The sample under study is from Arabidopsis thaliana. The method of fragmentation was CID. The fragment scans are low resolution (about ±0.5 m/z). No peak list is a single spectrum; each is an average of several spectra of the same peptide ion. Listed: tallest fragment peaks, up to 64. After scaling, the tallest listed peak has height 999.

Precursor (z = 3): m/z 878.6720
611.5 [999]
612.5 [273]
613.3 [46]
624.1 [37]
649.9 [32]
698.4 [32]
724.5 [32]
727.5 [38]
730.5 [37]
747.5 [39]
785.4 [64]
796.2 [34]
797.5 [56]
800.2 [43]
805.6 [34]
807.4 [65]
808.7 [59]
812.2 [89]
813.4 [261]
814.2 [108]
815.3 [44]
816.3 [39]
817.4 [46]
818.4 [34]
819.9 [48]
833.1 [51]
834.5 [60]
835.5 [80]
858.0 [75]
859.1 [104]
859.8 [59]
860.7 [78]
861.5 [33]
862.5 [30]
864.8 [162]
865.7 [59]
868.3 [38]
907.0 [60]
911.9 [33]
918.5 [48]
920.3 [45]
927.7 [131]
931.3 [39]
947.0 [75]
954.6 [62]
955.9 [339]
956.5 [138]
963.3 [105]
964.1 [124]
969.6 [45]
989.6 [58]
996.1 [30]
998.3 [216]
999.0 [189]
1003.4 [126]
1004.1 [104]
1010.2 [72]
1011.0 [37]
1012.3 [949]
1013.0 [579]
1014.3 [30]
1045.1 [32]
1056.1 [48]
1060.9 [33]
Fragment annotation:
y5: 611.5
y5 isotope: 612.5
y6: 724.5
b16-H3PO4++: 907.0
b15++: 927.7
b16++: 955.9
b17-H3PO4++ or y16++: 963.3
b17-H2O++: 1003.4
b17++: 1012.3
Interpretation: [+28.0313]-K[+28.0313]DGES[+79.9663]GDES[+79.9663]EEDDEDGLPPLER
Estimated confidence: 90%
Not ruled out: none found
Elemental formula: C100H158N26O53P2
Calculated mass: 2632.9943 Da
Order taken from the database: K1-D15, P18-R22